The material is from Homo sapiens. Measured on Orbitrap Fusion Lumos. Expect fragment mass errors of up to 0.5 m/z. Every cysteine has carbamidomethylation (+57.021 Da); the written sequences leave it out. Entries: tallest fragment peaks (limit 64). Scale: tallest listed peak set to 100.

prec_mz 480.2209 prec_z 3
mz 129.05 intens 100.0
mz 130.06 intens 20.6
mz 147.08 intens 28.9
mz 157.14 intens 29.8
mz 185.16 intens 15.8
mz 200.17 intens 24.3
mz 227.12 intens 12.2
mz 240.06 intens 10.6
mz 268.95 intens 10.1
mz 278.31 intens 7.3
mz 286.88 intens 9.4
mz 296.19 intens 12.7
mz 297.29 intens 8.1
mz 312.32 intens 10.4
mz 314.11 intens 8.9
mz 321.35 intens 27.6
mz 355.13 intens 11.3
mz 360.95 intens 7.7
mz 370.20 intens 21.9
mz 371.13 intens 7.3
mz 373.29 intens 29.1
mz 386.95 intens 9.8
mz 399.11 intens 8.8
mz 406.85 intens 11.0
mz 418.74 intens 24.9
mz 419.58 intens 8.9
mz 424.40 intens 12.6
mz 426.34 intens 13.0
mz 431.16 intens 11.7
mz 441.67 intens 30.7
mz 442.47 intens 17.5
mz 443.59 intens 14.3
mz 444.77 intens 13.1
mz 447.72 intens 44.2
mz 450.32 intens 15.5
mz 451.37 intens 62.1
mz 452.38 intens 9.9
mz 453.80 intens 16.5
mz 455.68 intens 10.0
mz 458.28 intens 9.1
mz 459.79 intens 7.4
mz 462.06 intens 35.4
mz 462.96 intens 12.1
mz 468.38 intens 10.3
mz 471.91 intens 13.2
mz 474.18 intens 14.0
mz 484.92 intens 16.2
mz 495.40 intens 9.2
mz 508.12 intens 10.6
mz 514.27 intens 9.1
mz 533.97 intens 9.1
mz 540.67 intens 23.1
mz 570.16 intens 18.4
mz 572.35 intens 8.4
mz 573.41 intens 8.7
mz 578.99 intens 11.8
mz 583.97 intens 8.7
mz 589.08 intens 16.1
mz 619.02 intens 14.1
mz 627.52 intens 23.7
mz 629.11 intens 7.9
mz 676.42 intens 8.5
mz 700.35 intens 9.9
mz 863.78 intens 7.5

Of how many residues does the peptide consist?
Its length is 12 residues.

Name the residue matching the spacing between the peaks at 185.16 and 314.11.
A residue mass of 129.04, that of glutamate (E), matches the observed gap of 128.95.

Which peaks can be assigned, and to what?
- 147.08: y1+ +K
- 373.29: y3+ +PE
- 676.42: y11++
- 451.37: y11+++
- 185.16: b2+ +SP
- 314.11: b3+ +E
- 700.35: b6+ +KEE
- 533.97: b9++ +AKS(+79.97)
- 129.05: y1-H2O+
- 296.19: b3-H2O+
- 484.92: b9-H3PO4++
- 157.14: a2+
- 441.67: b8-H2O++ or b8-NH3++
- 450.32: b8++ or y8-H3PO4++
- 447.72: p-H3PO4+++

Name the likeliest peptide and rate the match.
SPEKEEAKS(+79.97)PEK
Confidence: 99%

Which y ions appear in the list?
y1, y3 and y11.

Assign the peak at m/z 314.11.
The annotation at m/z 314.11 is b3+, which stands for the first 3 residues (SPE), charge 1+.